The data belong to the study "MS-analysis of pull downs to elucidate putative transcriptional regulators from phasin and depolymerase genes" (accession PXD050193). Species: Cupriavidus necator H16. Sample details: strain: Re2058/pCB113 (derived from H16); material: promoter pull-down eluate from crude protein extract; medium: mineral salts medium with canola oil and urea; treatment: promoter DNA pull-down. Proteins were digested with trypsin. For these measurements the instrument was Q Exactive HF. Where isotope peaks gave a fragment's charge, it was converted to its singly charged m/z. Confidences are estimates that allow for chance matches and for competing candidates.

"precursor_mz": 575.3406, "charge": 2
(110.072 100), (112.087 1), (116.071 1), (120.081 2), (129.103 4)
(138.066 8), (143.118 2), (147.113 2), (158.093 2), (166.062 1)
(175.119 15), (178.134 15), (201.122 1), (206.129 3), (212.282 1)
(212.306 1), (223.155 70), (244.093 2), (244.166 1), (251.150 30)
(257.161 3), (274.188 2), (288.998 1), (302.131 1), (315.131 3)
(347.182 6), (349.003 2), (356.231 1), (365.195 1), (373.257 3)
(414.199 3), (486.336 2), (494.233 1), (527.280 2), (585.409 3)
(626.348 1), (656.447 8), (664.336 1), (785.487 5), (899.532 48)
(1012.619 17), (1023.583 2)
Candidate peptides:
1. HINEAVLVVR: 99%
Modifications: none; Molecular formula: C51H88N16O14; Bond coverage: 9 of 9; Order not shown by the fragments: none
Fragment matches:
110.072 imm(H)
112.087 imm(R-NH3)
158.093 y1-NH3
175.119 y1
223.155 a2
244.093 int(NE)
251.150 b2
257.161 y2-NH3
274.188 y2
315.131 int(NEA)
347.182 b3-H2O
356.231 y3-NH3
365.195 b3
373.257 y3
414.199 int(NEAV)
486.336 y4
494.233 b4
585.409 y5
656.447 y6
664.336 b6
785.487 y7
899.532 y8
1012.619 y9